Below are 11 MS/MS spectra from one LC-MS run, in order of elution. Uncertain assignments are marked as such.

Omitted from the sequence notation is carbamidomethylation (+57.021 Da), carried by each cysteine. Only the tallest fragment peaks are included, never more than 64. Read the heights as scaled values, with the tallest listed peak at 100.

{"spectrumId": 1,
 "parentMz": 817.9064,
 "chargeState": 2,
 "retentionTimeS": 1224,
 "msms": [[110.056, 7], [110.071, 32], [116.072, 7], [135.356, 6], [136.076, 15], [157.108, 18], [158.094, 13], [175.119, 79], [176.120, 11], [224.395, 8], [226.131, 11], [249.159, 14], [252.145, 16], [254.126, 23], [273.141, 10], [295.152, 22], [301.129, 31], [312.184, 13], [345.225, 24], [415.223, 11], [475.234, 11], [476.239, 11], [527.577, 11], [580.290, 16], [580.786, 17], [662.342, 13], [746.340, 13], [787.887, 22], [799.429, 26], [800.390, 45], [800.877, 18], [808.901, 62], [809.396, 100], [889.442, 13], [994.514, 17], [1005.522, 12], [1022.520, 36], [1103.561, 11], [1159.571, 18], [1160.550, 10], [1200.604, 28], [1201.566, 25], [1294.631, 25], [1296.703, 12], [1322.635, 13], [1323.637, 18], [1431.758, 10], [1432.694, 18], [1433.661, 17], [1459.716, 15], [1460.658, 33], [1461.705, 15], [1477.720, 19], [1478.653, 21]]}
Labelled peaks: 175.119 [y_1 +R], 312.184 [y_2 +H], 475.234 [y_3 +Y], 1103.561 [y_8], 1200.604 [y_9 +P], 1477.720 [y_11 +NY], 1022.520 [b_8], 1159.571 [b_9 +H], 580.290 [b_9++], 1322.635 [b_10 +Y], 1459.716 [b_11 +H], 157.108 [y_1-H2O], 158.094 [y_1-NH3], 295.152 [y_2-NH3], 1460.658 [y_11-NH3], 254.126 [b_2-NH3], 994.514 [a_8], 808.901 [precursor-NH3++], 110.071 [immonium H], 136.076 [immonium Y], 176.120 [y_1 isotope], 580.786 [b_9++ isotope], 809.396 [precursor-NH3++ isotope], 1323.637 [b_10 isotope]
Likeliest peptide: RNYPSQYLHYHR with an M+1 precursor
Estimated confidence: almost certain
Other contenders: none
Share of listed intensity explained: 57% | Order taken from the database: N2-Y3, S5-L8

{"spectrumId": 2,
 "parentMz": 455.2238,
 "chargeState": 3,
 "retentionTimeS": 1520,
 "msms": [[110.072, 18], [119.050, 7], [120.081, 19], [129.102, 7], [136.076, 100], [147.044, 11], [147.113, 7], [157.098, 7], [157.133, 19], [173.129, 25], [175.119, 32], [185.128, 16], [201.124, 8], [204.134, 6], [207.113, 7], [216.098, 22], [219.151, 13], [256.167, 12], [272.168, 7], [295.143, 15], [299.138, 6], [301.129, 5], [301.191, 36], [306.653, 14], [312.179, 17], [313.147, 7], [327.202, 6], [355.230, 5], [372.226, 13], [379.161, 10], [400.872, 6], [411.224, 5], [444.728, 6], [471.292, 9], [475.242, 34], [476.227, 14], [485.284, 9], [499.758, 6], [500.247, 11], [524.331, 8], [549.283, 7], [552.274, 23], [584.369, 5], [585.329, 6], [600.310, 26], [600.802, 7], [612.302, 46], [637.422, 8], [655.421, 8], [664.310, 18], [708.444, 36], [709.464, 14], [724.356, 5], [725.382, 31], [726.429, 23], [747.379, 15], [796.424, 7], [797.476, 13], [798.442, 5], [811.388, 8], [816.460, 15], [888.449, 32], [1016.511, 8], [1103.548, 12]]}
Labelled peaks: 175.119 [y_1 +R], 312.179 [y_2 +H], 475.242 [y_3 +Y], 612.302 [y_4 +H], 306.653 [y_4++], 725.382 [y_5 +L], 888.449 [y_6 +Y], 444.728 [y_6++], 1016.511 [y_7 +Q], 1103.548 [y_8 +S], 552.274 [y_8++], 600.802 [y_9++ +P], 400.872 [y_9+++], 500.247 [y_7-NH3++], 216.098 [int. SQ], 301.129 [int. HY], 379.161 [int. SQY], 110.072 [immonium H], 136.076 [immonium Y]
Likeliest peptide: YPSQYLHYHR
Estimated confidence: almost certain
Other contenders: none
Share of listed intensity explained: 45% | Peptide ends: one end was not made by the enzyme | Order taken from the database: none

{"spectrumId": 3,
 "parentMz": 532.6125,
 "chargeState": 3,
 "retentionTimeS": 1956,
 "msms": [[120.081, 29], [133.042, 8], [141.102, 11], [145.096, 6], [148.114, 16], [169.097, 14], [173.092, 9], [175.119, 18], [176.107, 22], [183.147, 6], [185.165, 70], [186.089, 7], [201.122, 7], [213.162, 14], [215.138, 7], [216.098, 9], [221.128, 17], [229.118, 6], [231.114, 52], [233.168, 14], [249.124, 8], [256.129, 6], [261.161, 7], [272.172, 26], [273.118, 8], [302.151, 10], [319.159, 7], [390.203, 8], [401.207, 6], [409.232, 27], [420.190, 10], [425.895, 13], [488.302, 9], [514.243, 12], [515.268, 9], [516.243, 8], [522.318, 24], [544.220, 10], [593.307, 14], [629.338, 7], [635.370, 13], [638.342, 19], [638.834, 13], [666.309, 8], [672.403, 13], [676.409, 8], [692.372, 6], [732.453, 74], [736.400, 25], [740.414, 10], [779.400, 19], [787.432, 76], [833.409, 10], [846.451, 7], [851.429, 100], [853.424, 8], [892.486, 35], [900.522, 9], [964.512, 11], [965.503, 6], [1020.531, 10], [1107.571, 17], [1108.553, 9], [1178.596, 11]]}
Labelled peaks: 175.119 [y_1 +R], 272.172 [y_2 +P], 409.232 [y_3 +H], 522.318 [y_4 +I], 732.453 [y_6 +PI], 892.486 [y_7 +C], 1020.531 [y_8 +Q], 1107.571 [y_9 +S], 638.342 [y_11++ +PA], 425.895 [y_11+++], 249.124 [b_2 +FT], 629.338 [y_11-H2O++], 231.114 [b_2-H2O], 302.151 [b_3-H2O], 221.128 [a_2], 256.129 [int. PAS], 544.220 [int. PASQC], 120.081 [immonium F], 133.042 [immonium C(cam)]
Likeliest peptide: FTAPASQCPIIHPR with an M+1 precursor
Estimated confidence: almost certain
Other contenders: none
Share of listed intensity explained: 38% | Order taken from the database: F1-T2, P4-A5, P9-I10

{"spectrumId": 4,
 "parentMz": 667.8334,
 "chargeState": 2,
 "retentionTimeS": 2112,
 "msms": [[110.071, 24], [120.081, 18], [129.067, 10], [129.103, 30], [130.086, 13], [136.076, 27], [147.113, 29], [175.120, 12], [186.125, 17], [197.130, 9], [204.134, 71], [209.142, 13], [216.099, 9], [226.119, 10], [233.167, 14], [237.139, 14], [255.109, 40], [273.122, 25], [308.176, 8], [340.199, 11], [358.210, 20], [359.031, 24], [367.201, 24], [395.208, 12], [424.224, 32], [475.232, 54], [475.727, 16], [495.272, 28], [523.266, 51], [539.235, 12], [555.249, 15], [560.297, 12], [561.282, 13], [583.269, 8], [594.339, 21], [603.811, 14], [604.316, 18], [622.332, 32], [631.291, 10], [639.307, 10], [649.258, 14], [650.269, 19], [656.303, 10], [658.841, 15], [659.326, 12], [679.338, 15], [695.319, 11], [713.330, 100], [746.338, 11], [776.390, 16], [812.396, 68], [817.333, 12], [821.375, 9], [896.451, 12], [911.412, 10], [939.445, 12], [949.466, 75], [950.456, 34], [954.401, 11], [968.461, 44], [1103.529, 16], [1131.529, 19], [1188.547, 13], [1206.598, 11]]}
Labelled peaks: 147.113 [y_1 +K], 204.134 [y_2 +G], 367.201 [y_3 +Y], 424.224 [y_4 +G], 555.249 [y_5 +M], 656.303 [y_6 +T], 713.330 [y_7 +G], 812.396 [y_8 +V], 949.466 [y_9 +H], 475.232 [y_9++], 1206.598 [y_12 +SGI], 603.811 [y_12++], 639.307 [y_13++ +A], 129.067 [b_2 +GA], 216.099 [b_3 +S], 273.122 [b_4 +G], 523.266 [b_6 +IH], 622.332 [b_7 +V], 968.461 [b_11], 1131.529 [b_12 +Y], 1188.547 [b_13 +G], 129.103 [y_1-H2O], 130.086 [y_1-NH3], 186.125 [y_2-H2O], 695.319 [y_7-H2O], 255.109 [b_4-H2O], 604.316 [b_7-H2O], 950.456 [b_11-H2O], 475.727 [b_11-H2O++], 495.272 [a_6], 594.339 [a_7], 1103.529 [a_12], 659.326 [precursor-NH3++], 110.071 [immonium H], 136.076 [immonium Y]
Likeliest peptide: GASGIHVGTMGYGK
Estimated confidence: almost certain
Other contenders: none
Share of listed intensity explained: 73% | Peptide ends: one end was not made by the enzyme | Order taken from the database: none

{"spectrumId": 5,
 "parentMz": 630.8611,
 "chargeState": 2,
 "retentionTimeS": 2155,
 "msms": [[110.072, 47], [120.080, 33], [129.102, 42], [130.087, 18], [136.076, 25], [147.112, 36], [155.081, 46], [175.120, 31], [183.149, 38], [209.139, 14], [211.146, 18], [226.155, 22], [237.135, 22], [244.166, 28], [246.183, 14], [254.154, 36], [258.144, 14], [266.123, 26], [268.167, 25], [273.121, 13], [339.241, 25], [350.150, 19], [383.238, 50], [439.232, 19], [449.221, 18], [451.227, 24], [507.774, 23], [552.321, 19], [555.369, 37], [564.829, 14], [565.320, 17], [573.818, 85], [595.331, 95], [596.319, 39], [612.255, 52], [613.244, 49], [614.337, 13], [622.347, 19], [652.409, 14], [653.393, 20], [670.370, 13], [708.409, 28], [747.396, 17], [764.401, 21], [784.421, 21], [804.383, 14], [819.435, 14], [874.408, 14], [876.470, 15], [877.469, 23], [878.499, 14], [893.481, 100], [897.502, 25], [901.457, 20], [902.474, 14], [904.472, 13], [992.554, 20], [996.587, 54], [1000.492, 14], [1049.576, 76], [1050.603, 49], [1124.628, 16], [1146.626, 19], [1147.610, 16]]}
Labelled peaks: 147.112 [y_1 +K], 246.183 [y_2 +V], 383.238 [y_3 +H], 595.331 [y_5 +PD], 708.409 [y_6 +L], 893.481 [y_8 +GQ], 992.554 [y_9 +V], 1049.576 [y_10 +G], 1146.626 [y_11 +P], 573.818 [y_11++], 211.146 [b_2 +LP], 268.167 [b_3 +G], 552.321 [b_6 +VGQ], 877.469 [b_9 +LPD], 507.774 [b_10++ +H], 129.102 [y_1-H2O], 130.087 [y_1-NH3], 819.435 [y_7-NH3], 876.470 [y_8-NH3], 183.149 [a_2], 155.081 [int. PG], 209.139 [int. HV-CO], 237.135 [int. HV], 439.232 [int. PGVGQ], 110.072 [immonium H]
Likeliest peptide: LPGVGQLPDHVK with an M+1 precursor
Estimated confidence: almost certain
Other contenders: none
Share of listed intensity explained: 50% | Order taken from the database: G5-Q6, P8-D9

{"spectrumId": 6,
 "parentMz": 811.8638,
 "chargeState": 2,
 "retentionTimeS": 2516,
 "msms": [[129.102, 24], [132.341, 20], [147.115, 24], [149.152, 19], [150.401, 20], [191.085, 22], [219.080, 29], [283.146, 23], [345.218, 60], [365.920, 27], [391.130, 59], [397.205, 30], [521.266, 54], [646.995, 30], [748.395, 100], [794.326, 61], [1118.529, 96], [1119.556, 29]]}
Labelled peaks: 147.115 [y_1 +K], 521.266 [y_5], 1118.529 [y_10], 219.080 [b_2 +M[Oxidation]A], 391.130 [b_4 +GD], 129.102 [y_1-H2O], 191.085 [a_2], 283.146 [int. PAN]
Likeliest peptide: M[Oxidation]AGDLPANWEEASSK with an M+1 precursor
Estimated confidence: highly likely
Other contenders: none
Share of listed intensity explained: 46% | Order taken from the database: M1-A2, G3-D4, P6-E10, E11-S14

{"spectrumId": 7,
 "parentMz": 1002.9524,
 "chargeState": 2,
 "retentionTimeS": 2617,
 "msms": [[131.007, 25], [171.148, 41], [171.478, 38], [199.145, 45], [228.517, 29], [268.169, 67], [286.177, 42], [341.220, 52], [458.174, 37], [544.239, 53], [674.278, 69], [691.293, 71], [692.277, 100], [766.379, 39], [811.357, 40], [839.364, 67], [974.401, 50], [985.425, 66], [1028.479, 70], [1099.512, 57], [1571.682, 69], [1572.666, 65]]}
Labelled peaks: 766.379 [y_7], 1028.479 [y_9 +FD], 1099.512 [y_10 +A], 1571.682 [y_14], 199.145 [b_2 +VV], 286.177 [b_3 +S], 268.169 [b_3-H2O], 171.148 [a_2], 691.293 [int. PCTNAF]
Likeliest peptide: VVSM[Oxidation]PCTNAFDAQDAAYK with an M+1 precursor
Estimated confidence: highly likely
Other contenders: none
Share of listed intensity explained: 42% | Order taken from the database: P5-N8, F10-D11, A12-K18

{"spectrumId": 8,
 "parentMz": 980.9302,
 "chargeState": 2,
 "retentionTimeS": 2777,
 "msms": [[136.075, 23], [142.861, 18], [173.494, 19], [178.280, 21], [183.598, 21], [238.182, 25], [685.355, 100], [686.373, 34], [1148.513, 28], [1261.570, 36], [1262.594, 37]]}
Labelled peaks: 685.355 [y_6], 1148.513 [y_10], 1261.570 [y_11 +I], 136.075 [immonium Y]
Likeliest peptide: YEENYICSTDPQDVAR with an M+1 precursor
Estimated confidence: about even
Other contenders: none

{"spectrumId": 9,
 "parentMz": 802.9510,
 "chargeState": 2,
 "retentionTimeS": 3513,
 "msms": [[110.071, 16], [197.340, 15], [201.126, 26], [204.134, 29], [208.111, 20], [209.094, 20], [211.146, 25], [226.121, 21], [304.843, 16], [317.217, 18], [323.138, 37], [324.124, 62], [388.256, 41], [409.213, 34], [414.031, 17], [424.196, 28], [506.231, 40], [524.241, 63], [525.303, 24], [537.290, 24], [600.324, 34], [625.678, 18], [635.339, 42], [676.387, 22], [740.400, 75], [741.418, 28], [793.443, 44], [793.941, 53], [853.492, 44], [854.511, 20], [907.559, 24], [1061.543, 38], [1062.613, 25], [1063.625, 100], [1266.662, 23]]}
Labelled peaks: 204.134 [y_2 +GK], 317.217 [y_3 +L], 388.256 [y_4 +A], 740.400 [y_8], 853.492 [y_9 +I], 1063.625 [y_11 +PL], 226.121 [b_2 +QP], 208.111 [b_2-H2O], 209.094 [b_2-NH3], 323.138 [b_3-H2O], 324.124 [b_3-NH3], 524.241 [b_5-NH3], 1061.543 [b_11-H2O], 635.339 [b_13-H2O++], 793.443 [precursor-H2O++], 793.941 [precursor-NH3++], 211.146 [int. PL], 110.071 [immonium H]
Likeliest peptide: QPDLSPLIGASHALGK with an M+1 precursor
Estimated confidence: highly likely
Other contenders: none
Share of listed intensity explained: 64% | Order taken from the database: Q1-P2, D3-S5, P6-L7, G9-H12, G15-K16

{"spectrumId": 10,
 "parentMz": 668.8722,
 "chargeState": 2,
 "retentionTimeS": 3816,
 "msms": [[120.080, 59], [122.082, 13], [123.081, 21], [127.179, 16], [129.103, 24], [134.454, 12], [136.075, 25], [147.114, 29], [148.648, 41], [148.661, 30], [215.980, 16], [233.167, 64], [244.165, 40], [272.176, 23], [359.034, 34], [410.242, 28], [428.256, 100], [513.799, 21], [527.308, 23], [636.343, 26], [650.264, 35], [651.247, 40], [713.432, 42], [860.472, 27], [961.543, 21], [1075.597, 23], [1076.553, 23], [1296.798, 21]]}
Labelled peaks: 147.114 [y_1 +K], 244.165 [y_2 +P], 428.256 [y_4 +PS], 527.308 [y_5 +V], 713.432 [y_7 +SV], 860.472 [y_8 +F], 961.543 [y_9 +T], 1075.597 [y_10 +N], 129.103 [y_1-H2O], 410.242 [y_4-H2O], 233.167 [a_2], 120.080 [immonium F]
Likeliest peptide: IFNTFSVVPSPK with an M+1 precursor
Estimated confidence: almost certain
Other contenders: none
Share of listed intensity explained: 55% | Order taken from the database: I1-F2, S6-V7, P9-S10

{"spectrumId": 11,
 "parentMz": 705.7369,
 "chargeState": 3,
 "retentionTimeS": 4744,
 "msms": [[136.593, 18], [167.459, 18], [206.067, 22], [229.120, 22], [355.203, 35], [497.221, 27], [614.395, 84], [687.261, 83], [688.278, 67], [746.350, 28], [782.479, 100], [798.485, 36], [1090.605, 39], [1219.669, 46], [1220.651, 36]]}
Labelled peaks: 614.395 [y_6], 782.479 [y_8 +PA], 1090.605 [b_10]
Likeliest peptide: ILLDHLVDGNELPAPGTVIK with an M+1 precursor
Estimated confidence: about even
Other contenders: none

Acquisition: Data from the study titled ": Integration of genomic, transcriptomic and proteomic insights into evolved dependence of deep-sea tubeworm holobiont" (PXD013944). Experimental condition: organism: Paraescarpia echinospica with endosymbiont; material: trophosome; setting: deep-sea cold seep. For digestion, trypsin was used. The data come from LTQ Orbitrap.